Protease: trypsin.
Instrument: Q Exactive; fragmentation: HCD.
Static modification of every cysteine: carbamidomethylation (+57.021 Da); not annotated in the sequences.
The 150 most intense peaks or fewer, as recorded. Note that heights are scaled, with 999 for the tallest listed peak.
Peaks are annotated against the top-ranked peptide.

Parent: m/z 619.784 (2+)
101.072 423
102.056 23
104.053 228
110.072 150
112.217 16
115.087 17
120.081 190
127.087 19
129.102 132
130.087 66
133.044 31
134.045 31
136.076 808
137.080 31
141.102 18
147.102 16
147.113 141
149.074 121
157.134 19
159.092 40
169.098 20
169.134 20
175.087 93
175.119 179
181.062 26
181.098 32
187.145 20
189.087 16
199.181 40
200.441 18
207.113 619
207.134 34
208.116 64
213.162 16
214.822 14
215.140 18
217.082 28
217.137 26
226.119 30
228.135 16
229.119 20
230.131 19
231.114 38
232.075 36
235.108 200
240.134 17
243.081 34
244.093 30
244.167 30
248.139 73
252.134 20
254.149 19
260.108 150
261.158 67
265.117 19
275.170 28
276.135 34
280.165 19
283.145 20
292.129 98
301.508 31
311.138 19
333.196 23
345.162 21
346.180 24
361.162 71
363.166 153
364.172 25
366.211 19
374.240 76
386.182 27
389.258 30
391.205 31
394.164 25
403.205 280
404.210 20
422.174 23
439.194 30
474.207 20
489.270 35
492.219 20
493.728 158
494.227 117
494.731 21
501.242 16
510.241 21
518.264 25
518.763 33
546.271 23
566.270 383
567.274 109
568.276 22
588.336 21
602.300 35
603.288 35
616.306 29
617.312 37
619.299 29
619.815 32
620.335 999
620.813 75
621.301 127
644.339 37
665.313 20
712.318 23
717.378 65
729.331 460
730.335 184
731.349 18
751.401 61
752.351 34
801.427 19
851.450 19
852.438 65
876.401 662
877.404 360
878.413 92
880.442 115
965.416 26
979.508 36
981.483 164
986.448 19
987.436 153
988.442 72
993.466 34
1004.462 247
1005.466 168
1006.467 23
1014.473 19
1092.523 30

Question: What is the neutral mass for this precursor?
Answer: The neutral mass is 1237.553 Da, from (m/z − 1.00728) × 2.

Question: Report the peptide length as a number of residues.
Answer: Its length is 10 residues.

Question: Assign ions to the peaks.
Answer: 175.119 (y1 +R), 346.180 (y3 +GN), 403.205 (y4 +G), 566.270 (y5 +Y), 729.331 (y6 +Y), 876.401 (y7 +F), 1004.462 (y8 +Q), 235.108 (b2 +AY), 363.166 (b3 +Q), 386.182 (y4-17), 987.436 (y8-17), 492.219 (b4-18), 207.113 (a2), 248.139 (int. QF-28), 276.135 (int. QF), 283.145 (int. FY-28), 292.129 (int. YQ), 311.138 (int. FY), 101.072 (imm(Q)), 120.081 (imm(F)), 136.076 (imm(Y)), 137.080 (imm(Y) M+1), 208.116 (a2 M+1), 364.172 (b3 M+1), 404.210 (y4 M+1), 567.274 (y5 M+1), 568.276 (y5 M+2), 730.335 (y6 M+1), 877.404 (y7 M+1), 878.413 (y7 M+2), 988.442 (y8-17 M+1), 1005.466 (y8 M+1), 1006.467 (y8 M+2)

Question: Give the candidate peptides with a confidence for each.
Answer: {"AYQFYYGGNR": "near certain"}

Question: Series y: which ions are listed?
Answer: y1, y3, y4, y5, y6, y7 and y8.

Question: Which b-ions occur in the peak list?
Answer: b2 and b3.

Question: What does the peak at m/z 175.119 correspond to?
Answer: The peak at m/z 175.119 is the ion y1, which here means the last residue (R), charge 1+.

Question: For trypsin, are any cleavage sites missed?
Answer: The peptide contains none.